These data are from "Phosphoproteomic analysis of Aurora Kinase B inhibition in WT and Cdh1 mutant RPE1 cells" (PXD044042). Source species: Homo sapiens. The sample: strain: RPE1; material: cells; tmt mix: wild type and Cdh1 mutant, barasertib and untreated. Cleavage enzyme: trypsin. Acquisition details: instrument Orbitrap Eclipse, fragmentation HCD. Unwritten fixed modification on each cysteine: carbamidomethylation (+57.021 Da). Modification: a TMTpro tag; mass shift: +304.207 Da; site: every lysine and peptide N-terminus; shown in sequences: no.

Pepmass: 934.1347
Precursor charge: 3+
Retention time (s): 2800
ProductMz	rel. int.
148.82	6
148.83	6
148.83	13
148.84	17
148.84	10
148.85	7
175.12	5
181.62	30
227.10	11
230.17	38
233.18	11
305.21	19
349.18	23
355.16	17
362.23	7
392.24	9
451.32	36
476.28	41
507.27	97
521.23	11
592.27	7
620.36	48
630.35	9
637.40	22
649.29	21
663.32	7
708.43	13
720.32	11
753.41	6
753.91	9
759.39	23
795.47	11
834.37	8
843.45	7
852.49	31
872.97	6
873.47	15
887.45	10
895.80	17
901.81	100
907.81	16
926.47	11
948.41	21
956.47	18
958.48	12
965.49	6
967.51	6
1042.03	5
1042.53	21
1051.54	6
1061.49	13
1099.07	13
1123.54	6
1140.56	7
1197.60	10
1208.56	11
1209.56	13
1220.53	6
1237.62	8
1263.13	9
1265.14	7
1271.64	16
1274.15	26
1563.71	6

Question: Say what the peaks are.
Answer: {"tag ion": 305.21, "b(1)": 392.24, "y(1)": 451.32, "b(2)": 507.27, "b(3)": 620.36, "y(2)": 637.40, "y(3)": 708.43, "b(9)-H3PO4²⁺": 753.41, "b(9)-H3PO4²⁺ M+1": 753.91, "y(4)": 795.47, "b(6)-H3PO4": 843.45, "y(5)": 852.49, "y(10)²⁺": 872.97, "b(7)-H3PO4": 958.48, "y(6)": 967.51, "y(14)-H3PO4²⁺": 1042.03, "y(8)": 1197.60}

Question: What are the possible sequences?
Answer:
#1 SDLPGS(ph)DKDTEDGSAWK (secure, 99%)

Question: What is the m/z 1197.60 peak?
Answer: m/z 1197.60 is due to y(8), that is, the last 8 residues (TEDGSAWK), charge 1+.

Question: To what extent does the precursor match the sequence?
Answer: The m/z should be 934.1335 in theory, so the error is +1.3 ppm.

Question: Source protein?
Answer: Na(+)/H(+) exchange regulatory cofactor NHE-RF2 (NHERF2, Q15599), residues 275 to 291.